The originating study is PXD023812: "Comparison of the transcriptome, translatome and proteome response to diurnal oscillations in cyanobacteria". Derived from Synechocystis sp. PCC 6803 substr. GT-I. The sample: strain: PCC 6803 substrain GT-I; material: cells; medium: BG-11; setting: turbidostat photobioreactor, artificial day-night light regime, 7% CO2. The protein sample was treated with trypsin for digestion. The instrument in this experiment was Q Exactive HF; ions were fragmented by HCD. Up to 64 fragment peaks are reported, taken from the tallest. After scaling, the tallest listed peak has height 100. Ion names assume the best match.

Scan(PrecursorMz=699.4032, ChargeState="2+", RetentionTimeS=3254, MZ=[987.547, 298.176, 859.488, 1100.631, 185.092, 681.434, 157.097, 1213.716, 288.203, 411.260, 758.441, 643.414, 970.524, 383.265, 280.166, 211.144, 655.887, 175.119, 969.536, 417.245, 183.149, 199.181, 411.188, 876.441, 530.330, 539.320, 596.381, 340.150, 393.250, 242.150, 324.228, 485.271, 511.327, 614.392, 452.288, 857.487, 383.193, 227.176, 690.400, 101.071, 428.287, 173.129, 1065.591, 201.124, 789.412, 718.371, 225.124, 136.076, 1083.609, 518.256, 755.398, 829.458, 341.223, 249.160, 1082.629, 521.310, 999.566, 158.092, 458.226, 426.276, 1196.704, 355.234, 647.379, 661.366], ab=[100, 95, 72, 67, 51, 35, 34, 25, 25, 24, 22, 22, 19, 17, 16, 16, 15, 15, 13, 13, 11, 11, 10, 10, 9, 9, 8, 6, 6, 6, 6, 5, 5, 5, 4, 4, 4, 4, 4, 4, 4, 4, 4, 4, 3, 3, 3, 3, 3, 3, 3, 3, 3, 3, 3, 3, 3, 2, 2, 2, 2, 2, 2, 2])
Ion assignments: 175.119 = y1, 288.203 = y2, 417.245 = y3, 530.330 = y4, 643.414 = y5, 758.441 = y6, 859.488 = y7, 987.547 = y8, 1100.631 = y9, 1213.716 = y10, 655.887 = y11(2+), 185.092 = b2, 298.176 = b3, 411.260 = b4, 539.320 = b5, 755.398 = b7, 158.092 = y1-NH3, 969.536 = y8-H2O, 970.524 = y8-NH3, 485.271 = y8-H2O(2+), 1082.629 = y9-H2O, 1083.609 = y9-NH3, 647.379 = y11-NH3(2+), 280.166 = b3-H2O, 393.250 = b4-H2O, 521.310 = b5-H2O, 157.097 = a2, 383.265 = a4, 511.327 = a5, 690.400 = parent-H2O(2+), 183.149 = int. PL-CO, 199.181 = int. LL-CO, 211.144 = int. PL, 227.176 = int. LL, 242.150 = int. LQ, 324.228 = int. PLL, 355.234 = int. LLQ, 452.288 = int. PLLQ, 458.226 = int. LQTD, 101.071 = immonium Q
Leading candidate: SPLLQTDLIELR
Posterior probability: 0.99
PTMs: none; Monoisotopic mass: 1396.7926 Da; Precursor mass error: -0.5 ppm; Share of listed intensity explained: 85%; Cleavages seen: 11 of 11; Source protein: Slr1577 protein (slr1577, P74610); Protein's organism: Synechocystis sp.